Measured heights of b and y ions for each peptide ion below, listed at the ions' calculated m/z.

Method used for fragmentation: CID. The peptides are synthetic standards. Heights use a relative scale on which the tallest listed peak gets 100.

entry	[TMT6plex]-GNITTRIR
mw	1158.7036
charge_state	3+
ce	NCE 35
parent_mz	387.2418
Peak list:
175.119 <59> <y1>
222.656 <4> <y3++>
273.180 <12> <y4++>
287.192 <11> <b1>
288.203 <29> <y2>
323.703 <7> <y5++>
401.235 <95> <b2>
436.761 <100> <b6++>
437.267 <57> <y7++>
444.304 <9> <y3>
493.303 <48> <b7++>
514.319 <75> <b3>
545.352 <12> <y4>
615.366 <9> <b4>
646.399 <7> <y5>
716.414 <4> <b5>

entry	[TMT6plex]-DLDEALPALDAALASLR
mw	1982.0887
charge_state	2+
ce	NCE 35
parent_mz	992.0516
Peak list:
345.197 <11> <b1>
375.235 <1> <y3>
446.272 <2> <y4>
458.281 <5> <b2>
500.793 <2> <y10++>
559.356 <3> <y5>
573.308 <53> <b3>
630.393 <1> <y6>
701.430 <77> <y7>
702.351 <48> <b4>
773.388 <56> <b5>
816.457 <8> <y8>
886.472 <86> <b6>
929.541 <5> <y9>
983.525 <3> <b7>
1000.579 <3> <y10>
1054.562 <6> <b8>
1097.631 <100> <y11>
1167.646 <5> <b9>
1210.715 <16> <y12>
1281.753 <21> <y13>
1282.673 <39> <b10>
1353.710 <2> <b11>
1410.795 <33> <y14>
1424.747 <3> <b12>
1525.822 <8> <y15>
1537.831 <2> <b13>
1638.906 <6> <y16>

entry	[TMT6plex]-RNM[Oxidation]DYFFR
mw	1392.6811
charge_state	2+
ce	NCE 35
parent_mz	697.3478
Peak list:
322.187 <1> <y2>
386.271 <6> <b1>
469.256 <1> <y3>
500.314 <2> <b2>
610.292 <2> <b7++>
632.319 <100> <y4>
647.350 <5> <b3>
747.346 <2> <y5>
762.377 <59> <b4>
1008.424 <3> <y7>
1072.508 <1> <b6>
1219.577 <5> <b7>

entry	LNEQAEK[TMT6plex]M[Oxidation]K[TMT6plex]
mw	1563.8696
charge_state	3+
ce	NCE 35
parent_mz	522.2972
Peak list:
228.134 <14> <b2>
262.159 <1> <y2++>
357.177 <12> <b3>
376.276 <25> <y1>
440.788 <72> <y3++>
485.235 <19> <b4>
505.309 <76> <y4++>
523.311 <3> <y2>
540.828 <73> <y5++>
556.273 <9> <b5>
595.308 <14> <b8++>
604.857 <45> <y6++>
669.379 <100> <y7++>
685.315 <5> <b6>
726.400 <10> <y8++>

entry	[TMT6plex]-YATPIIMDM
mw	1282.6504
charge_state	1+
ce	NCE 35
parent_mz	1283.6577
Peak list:
393.234 <6> <b1>
464.271 <13> <b2>
565.318 <42> <b3>
662.371 <1> <b4>
719.347 <7> <y6>
775.455 <40> <b5>
820.394 <2> <y7>
888.539 <53> <b6>
1019.580 <36> <b7>
1134.607 <100> <b8>

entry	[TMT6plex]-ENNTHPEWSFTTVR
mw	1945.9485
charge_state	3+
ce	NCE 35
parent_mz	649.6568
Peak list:
238.645 <1> <y4++>
274.187 <2> <y2>
359.213 <7> <b1>
375.235 <3> <y3>
413.206 <41> <b5++>
461.733 <2> <b6++>
473.256 <10> <b2>
476.283 <11> <y4>
513.256 <2> <y8++>
526.254 <39> <b7++>
561.783 <93> <y9++>
587.299 <24> <b3>
619.294 <18> <b8++>
623.351 <29> <y5>
630.312 <14> <y10++>
662.810 <5> <b9++>
680.836 <1> <y11++>
688.346 <81> <b4>
710.383 <39> <y6>
736.344 <4> <b10++>
737.857 <4> <y12++>
786.868 <3> <b11++>
794.879 <5> <y13++>
825.405 <100> <b5>
837.391 <4> <b12++>
886.926 <3> <b13++>
896.462 <91> <y7>
1025.505 <18> <y8>
1051.501 <1> <b7>
1122.558 <93> <y9>
1259.617 <1> <y10>

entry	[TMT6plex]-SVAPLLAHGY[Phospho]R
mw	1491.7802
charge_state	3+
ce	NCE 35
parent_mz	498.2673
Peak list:
175.119 <2> <y1>
209.578 <4> <y2++>
306.618 <82> <y4++>
342.137 <32> <y5++>
398.679 <16> <y6++>
416.271 <5> <b2>
418.149 <5> <y2>
455.221 <1> <y7++>
475.170 <90> <y3>
487.308 <46> <b3>
503.747 <2> <y8++>
509.816 <8> <b8++>
538.327 <5> <b9++>
539.266 <2> <y9++>
584.361 <2> <b4>
612.229 <86> <y4>
659.842 <6> <b10++>
683.266 <54> <y5>
697.445 <100> <b5>
796.350 <14> <y6>
810.529 <26> <b6>
881.566 <42> <b7>
909.434 <2> <y7>
1006.487 <1> <y8>

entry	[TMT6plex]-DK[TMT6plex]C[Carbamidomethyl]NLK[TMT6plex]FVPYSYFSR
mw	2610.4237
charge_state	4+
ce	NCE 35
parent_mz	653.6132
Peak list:
345.197 <5> <b1>
409.219 <1> <y3>
431.746 <1> <b3++>
460.219 <5> <y7++>
482.962 <19> <b6+++>
488.768 <7> <b4++>
531.984 <72> <b7+++>
545.310 <3> <b5++>
565.007 <100> <b8+++>
572.283 <2> <y4>
583.287 <2> <y9++>
597.358 <4> <b9+++>
637.333 <3> <y13+++>
659.315 <4> <y5>
680.723 <7> <b11+++>
723.939 <4> <b6++>
735.078 <5> <b12+++>
756.419 <21> <y14+++>
761.916 <5> <y10++>
784.101 <5> <b13+++>
797.473 <10> <b7++>
813.111 <13> <b14+++>
822.378 <5> <y6>
847.007 <19> <b8++>
875.480 <2> <y12++>
919.431 <46> <y7>
955.495 <2> <y13++>
1018.499 <3> <y8>
1020.581 <1> <b11++>
1165.568 <3> <y9>

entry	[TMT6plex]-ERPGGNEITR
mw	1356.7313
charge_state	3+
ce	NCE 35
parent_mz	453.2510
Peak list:
175.119 <35> <y1>
258.161 <24> <b2++>
259.650 <9> <y4++>
276.167 <18> <y2>
335.198 <3> <b4++>
345.182 <5> <y6++>
359.213 <17> <b1>
363.708 <7> <b5++>
373.693 <5> <y7++>
389.251 <40> <y3>
420.730 <59> <b6++>
422.220 <48> <y8++>
485.251 <100> <b7++>
500.270 <22> <y9++>
515.314 <6> <b2>
518.293 <18> <y4>
541.793 <62> <b8++>
592.317 <69> <b9++>
612.367 <2> <b3>
632.336 <9> <y5>
669.388 <1> <b4>
689.358 <8> <y6>
726.410 <1> <b5>
746.379 <10> <y7>
843.432 <18> <y8>
969.495 <2> <b7>

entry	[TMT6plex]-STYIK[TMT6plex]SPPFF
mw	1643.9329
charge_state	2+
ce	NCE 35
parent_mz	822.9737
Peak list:
313.155 <6> <y2>
317.202 <7> <b1>
410.207 <14> <y3>
418.250 <9> <b2>
507.260 <100> <y4>
526.331 <47> <b5++>
569.847 <68> <b6++>
581.313 <27> <b3>
594.292 <9> <y5>
618.374 <11> <b7++>
664.876 <4> <y9++>
666.900 <17> <b8++>
694.397 <31> <b4>
740.434 <80> <b9++>
951.550 <35> <y6>
1051.655 <49> <b5>
1064.634 <16> <y7>
1138.687 <96> <b6>
1227.698 <9> <y8>
1235.740 <1> <b7>
1328.745 <10> <y9>

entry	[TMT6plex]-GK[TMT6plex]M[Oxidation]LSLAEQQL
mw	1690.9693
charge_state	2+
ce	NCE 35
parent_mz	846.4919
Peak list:
552.846 <9> <b6++>
588.299 <14> <y5>
652.886 <18> <b8++>
703.400 <9> <y10++>
716.915 <50> <b9++>
780.945 <100> <b10++>
791.485 <5> <b3>
1104.685 <5> <b6>
1175.722 <9> <b7>
1304.765 <9> <b8>
1432.823 <5> <b9>